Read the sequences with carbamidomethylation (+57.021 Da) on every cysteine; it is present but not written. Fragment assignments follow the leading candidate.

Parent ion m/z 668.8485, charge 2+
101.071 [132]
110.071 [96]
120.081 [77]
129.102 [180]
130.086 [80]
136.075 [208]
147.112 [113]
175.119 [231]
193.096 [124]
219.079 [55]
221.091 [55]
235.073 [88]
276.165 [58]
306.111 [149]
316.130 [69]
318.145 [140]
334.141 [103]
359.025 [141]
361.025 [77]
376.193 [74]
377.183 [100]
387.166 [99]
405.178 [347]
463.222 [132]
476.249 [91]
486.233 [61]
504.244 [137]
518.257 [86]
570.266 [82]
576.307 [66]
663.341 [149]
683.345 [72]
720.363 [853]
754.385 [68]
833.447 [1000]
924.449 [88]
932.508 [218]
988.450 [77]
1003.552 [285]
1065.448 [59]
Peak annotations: 833.447: y9, 720.363: y8, 405.178: b4, 1003.552: y11, 175.119: y1, 932.508: y10, 663.341: y7, 306.111: internal SM(ox)A, 318.145: internal M(ox)AV, 504.244: b5, 463.222: y5, 334.141: b3, 377.183: a4, 387.166: b4-H2O, 476.249: a5, 235.073: internal SM(ox), 376.193: y4, 316.130: b3-H2O, 576.307: y6, 486.233: b5-H2O, 219.079: internal M(ox)A
Candidates, best first:
- VSM(ox)AVLGSISGSGR (prob. 99%)
Chemical formula: C54H97N17O20S
Calculated mass: 1335.6816 Da
Precursor error: +0.6 ppm
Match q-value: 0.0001
Source protein: phosphoribosylformylglycinamidine synthase (AXG93_2015s1190, A0A176W4C9)
Residues: 694-707
Taxon: Marchantia polymorpha

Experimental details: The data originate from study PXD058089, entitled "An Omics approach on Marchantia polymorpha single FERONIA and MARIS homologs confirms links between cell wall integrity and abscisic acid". Taxonomy: Marchantia polymorpha. Digestion: trypsin. Spectra from Q Exactive Plus, fragmentation method HCD.